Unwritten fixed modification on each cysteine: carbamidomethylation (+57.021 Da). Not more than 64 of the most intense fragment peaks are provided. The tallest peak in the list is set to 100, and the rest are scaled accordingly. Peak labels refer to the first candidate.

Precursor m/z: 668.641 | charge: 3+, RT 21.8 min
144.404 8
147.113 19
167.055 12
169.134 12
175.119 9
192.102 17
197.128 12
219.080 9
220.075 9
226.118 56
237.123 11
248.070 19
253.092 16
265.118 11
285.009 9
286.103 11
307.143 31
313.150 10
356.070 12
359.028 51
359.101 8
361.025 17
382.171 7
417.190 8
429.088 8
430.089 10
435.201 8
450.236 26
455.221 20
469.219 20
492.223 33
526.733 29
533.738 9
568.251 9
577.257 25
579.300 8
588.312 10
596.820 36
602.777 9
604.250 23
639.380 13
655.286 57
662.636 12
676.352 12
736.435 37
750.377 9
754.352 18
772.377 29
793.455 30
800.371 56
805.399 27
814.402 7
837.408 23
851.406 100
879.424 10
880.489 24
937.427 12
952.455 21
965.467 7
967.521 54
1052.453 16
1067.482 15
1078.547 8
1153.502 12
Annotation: 147.11 -> y1; 307.14 -> y2; 435.20 -> y3; 492.22 -> y4; 655.29 -> y5; 754.35 -> y6; 851.41 -> y7; 952.46 -> y8; 1067.48 -> y9; 602.78 -> y10(2+); 814.40 -> y14(2+); 248.07 -> b2; 604.25 -> b5; 800.37 -> b7; 937.43 -> b8; 469.22 -> b8(2+); 1052.45 -> b9; 526.73 -> b9(2+); 1153.50 -> b10; 577.26 -> b10(2+); 417.19 -> y3-H2O; 805.40 -> y14-H2O(2+); 359.10 -> b3-H2O; 568.25 -> b10-H2O(2+); 220.08 -> a2; 772.38 -> a7; 662.64 -> p-H2O(3+); 169.13 -> int. PV-CO; 197.13 -> int. PV; 253.09 -> int. HD
First choice: SCEARPVHDTPVYGQCK, probability 99%
Modifications: only the fixed ones
Molecular formula: C83H130N26O28S2
Theoretical neutral mass: 2002.8989 Da
Share of listed intensity explained: 53%
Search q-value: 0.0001
Protein's organism: Sparus aurata
Neutral mass: 2002.901 Da
Further peaks fit a co-eluting peptide: AAPQSSGPPPAAGVK, charge 2, m/z 667.86; its peaks: 455.22 -> b5; 639.38 -> y7; 736.44 -> y8; 793.46 -> y9; 880.49 -> y10; 967.52 -> y11

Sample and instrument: The sample was obtained from Sparus aurata. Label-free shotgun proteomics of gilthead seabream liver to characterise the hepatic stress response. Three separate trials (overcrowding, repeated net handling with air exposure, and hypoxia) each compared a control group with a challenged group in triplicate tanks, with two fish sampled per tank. Recorded for this sample: material: liver; trial: net handling; time: 45 days. Peptides were produced with trypsin as the protease. What were the spectra measured on? Q Exactive.